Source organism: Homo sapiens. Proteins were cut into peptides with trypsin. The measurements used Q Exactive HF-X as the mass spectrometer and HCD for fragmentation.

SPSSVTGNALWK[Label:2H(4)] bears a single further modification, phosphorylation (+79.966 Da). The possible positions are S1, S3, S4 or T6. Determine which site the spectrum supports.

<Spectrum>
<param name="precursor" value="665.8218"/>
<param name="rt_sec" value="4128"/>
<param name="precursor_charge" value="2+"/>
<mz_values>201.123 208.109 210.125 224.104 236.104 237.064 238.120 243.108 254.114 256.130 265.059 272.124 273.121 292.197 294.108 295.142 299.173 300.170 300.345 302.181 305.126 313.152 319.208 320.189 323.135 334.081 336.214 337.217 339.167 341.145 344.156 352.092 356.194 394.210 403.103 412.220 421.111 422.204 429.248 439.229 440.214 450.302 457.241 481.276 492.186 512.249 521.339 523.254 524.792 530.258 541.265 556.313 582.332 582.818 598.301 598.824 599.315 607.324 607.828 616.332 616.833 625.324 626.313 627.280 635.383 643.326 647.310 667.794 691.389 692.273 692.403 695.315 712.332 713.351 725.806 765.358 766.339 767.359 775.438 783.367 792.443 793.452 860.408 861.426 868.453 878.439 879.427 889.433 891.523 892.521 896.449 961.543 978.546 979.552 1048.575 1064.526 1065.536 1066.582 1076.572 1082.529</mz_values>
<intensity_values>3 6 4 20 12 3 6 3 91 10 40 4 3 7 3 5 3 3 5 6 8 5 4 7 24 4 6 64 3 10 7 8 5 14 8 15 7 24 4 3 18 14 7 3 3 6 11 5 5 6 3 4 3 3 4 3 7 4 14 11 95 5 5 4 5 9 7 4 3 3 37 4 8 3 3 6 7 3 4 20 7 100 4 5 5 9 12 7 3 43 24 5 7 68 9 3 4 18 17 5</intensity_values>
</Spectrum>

b2 at 265.059 and y10 at 1066.582: consistent with S1, not with S3. There is a fit between b2 at 265.059, y9 at 979.552 and y10 at 1066.582 and S1, and none between b2 at 265.059, y9 at 979.552 and y10 at 1066.582 and S4. The fragment evidence, y7 at 793.452, y8 at 892.521 and y9 at 979.552, agrees with S1 but not with T6. The modification is assigned to S1: S[Phospho]PSSVTGNALWK[Label:2H(4)].

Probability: 99%
Explained peaks: 201.123 [internal VT] | 237.064 [a2] | 243.108 [internal GNA] | 254.114 [b3-H3PO4] | 265.059 [b2] | 272.124 [internal PSS] | 273.121 [internal TGN] | 299.173 [internal NAL] | 300.170 [internal LW] | 319.208 [y2-H2O] | 320.189 [y2-NH3] | 334.081 [b3-H2O] | 337.217 [y2] | 341.145 [b4-H3PO4] | 344.156 [internal TGNA] | 352.092 [b3] | 356.194 [internal GNAL] | 421.111 [b4-H2O] | 440.214 [b5-H3PO4] | 450.302 [y3] | 481.276 [y9-H2O++] | 521.339 [y4] | 524.792 [y10-H2O++] | 541.265 [b6-H3PO4] | 616.833 [p-H3PO4++] | 635.383 [y5] | 692.403 [y6] | 712.332 [b8-H3PO4] | 775.438 [y7-H2O] | 783.367 [b9-H3PO4] | 793.452 [y7] | 892.521 [y8] | 896.449 [b10-H3PO4] | 961.543 [y9-H2O] | 979.552 [y9] | 1048.575 [y10-H2O] | 1066.582 [y10] | 1082.529 [b11-H3PO4]